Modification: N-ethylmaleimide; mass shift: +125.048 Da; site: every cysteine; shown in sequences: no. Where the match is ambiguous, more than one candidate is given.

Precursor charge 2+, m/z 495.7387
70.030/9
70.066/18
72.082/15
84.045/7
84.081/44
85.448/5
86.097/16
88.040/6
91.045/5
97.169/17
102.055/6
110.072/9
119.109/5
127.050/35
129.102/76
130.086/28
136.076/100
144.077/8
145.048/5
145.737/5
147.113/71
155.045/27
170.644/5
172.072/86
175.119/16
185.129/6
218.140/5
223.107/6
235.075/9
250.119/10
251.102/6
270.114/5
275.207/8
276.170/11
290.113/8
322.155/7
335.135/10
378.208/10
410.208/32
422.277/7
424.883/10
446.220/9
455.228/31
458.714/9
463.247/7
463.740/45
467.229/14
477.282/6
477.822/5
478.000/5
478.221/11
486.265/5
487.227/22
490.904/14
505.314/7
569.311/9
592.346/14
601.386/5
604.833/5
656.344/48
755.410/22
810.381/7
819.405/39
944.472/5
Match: GNYSM(ox)FKK
Reliability: very strong, 99%
Formula: C44H67N11O13S
Calculated monoisotopic mass: 989.4641 Da
Share of listed intensity explained: 69%
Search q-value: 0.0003
Order taken from the database: none
Interpreted peaks: [(147.113, "y1 +K"), (275.207, "y2 +K"), (422.277, "y3 +F"), (569.311, "y4 +M(ox)"), (656.344, "y5 +S"), (819.405, "y6 +Y"), (410.208, "y6(2+)"), (467.229, "y7(2+) +N"), (172.072, "b2 +GN"), (335.135, "b3 +Y"), (129.102, "y1-18"), (130.086, "y1-17"), (505.314, "y4-64"), (592.346, "y5-64"), (755.410, "y6-64"), (378.208, "y6-64(2+)"), (458.714, "y7-17(2+)"), (155.045, "b2-17"), (144.077, "a2"), (463.740, "p-64(2+)"), (487.227, "p-17(2+)"), (223.107, "internal YS-28"), (235.075, "internal SM(ox)"), (251.102, "internal YS"), (276.170, "internal FK"), (84.081, "imm(K-17)"), (136.076, "imm(Y)")]

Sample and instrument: Organism of origin: Drosophila melanogaster. Sample conditions: strain: S2R+; material: cells; genotype: control knockdown (lacZ dsRNA). The digest was prepared with trypsin. Acquisition details: instrument Q Exactive Plus, fragmentation HCD.